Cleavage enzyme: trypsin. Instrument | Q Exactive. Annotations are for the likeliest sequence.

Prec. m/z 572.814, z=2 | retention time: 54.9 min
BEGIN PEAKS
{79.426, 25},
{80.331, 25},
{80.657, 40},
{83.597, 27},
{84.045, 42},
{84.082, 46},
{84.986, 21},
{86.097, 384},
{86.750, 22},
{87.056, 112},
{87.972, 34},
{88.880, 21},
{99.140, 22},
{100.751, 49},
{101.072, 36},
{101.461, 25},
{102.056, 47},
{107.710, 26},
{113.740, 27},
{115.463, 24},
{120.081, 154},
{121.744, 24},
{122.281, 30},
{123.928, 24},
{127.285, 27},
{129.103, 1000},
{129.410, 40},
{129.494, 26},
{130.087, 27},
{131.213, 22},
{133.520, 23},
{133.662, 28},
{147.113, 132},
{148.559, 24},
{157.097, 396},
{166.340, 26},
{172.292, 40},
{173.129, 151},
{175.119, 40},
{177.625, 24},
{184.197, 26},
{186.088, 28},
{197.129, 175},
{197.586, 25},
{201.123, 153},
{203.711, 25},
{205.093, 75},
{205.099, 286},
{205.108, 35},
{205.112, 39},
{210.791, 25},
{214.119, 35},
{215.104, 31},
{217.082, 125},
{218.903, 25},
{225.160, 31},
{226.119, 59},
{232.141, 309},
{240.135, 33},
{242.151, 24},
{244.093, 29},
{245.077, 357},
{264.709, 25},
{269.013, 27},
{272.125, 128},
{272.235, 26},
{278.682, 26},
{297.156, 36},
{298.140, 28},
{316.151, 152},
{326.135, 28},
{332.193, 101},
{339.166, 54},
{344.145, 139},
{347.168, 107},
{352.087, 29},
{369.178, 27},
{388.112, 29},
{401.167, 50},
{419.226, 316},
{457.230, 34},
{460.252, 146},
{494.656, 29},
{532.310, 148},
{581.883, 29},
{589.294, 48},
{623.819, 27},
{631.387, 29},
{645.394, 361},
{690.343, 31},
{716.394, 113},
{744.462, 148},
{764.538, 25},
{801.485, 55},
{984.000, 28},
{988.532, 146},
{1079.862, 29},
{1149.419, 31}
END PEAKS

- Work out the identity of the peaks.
  84.045: immonium E-H2O
84.082: immonium K-NH3
86.097: immonium L/I
101.072: immonium Q
102.056: immonium E
129.103: a2+
130.087: y1-NH3+
147.113: y1+
157.097: b2+
173.129: int LS-CO
186.088: int GQ
201.123: int LS
215.104: int VD
217.082: int DE-CO
245.077: int DE
272.125: b3+
326.135: int VDE-H2O
332.193: y3+
344.145: int VDE
401.167: b4+
419.226: y4+
457.230: int DEVL
532.310: y5+
645.394: y6+
744.462: y7+
988.532: y9+

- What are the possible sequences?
  GVDEVLLSGQK
ID confidence: confident
Other contenders: none

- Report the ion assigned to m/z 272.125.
  Peak at m/z 272.125, assigned b3+: the first 3 residues (GVD), charge 1+.

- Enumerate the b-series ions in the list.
  b2, b3 and b4.